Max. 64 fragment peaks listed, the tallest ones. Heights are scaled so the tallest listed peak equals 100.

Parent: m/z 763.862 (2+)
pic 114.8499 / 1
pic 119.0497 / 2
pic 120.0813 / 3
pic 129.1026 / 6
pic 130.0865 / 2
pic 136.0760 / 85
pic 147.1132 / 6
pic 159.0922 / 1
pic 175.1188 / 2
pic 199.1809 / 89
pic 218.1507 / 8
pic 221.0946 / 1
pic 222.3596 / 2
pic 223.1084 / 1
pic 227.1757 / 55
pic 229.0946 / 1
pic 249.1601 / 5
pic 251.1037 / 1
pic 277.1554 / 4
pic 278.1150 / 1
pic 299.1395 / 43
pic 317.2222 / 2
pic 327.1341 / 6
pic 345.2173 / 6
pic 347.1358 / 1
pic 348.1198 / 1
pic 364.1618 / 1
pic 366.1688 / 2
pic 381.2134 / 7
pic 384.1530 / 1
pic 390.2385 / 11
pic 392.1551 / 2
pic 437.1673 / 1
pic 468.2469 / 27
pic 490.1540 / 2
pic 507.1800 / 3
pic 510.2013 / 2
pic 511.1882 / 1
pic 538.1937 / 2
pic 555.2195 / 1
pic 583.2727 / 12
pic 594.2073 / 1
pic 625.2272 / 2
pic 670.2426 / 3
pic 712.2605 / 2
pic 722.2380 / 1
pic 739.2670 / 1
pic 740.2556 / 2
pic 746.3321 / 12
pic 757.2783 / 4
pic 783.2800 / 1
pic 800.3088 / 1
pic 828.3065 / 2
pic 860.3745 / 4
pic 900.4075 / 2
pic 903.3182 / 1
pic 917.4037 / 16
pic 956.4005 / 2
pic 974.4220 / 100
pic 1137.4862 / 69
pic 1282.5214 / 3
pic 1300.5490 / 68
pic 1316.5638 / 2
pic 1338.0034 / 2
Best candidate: LIYYGGNYDSYAK
Reliability: confident
Theoretical neutral mass: 1525.7089 Da | Share of listed intensity explained: 90% | Bond coverage: 11 of 12 | Protein's organism: Verticillium dahliae | Order not fixed by the main ion series: none
Fragment assignments:
y1-H2O: 129.1026
y1-NH3: 130.0865
imm. Y: 136.0760
y1: 147.1132
a2: 199.1809
y2: 218.1507
SY-CO internal: 223.1084
b2: 227.1757
GGN internal: 229.0946
IY-CO internal: 249.1601
SY internal: 251.1037
IY internal: 277.1554
NY internal: 278.1150
YY-CO internal: 299.1395
YY internal: 327.1341
y3: 381.2134
YYG internal: 384.1530
b3: 390.2385
YGGN internal: 392.1551
DSYA internal: 437.1673
y4: 468.2469
y5: 583.2727
y6: 746.3321
y7: 860.3745
y8: 917.4037
y9: 974.4220
y10: 1137.4862
y11: 1300.5490

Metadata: Sample from Verticillium dahliae JR2. Recorded for this sample: strain: JR2; material: mycelium; medium: potato dextrose medium; time: 72 h growth; extract: GFP-Trap affinity pull-down. The proteins underwent trypsin digestion. The instrument was Q Exactive HF. Fragments with a clear isotope pattern were recalculated as singly charged ions.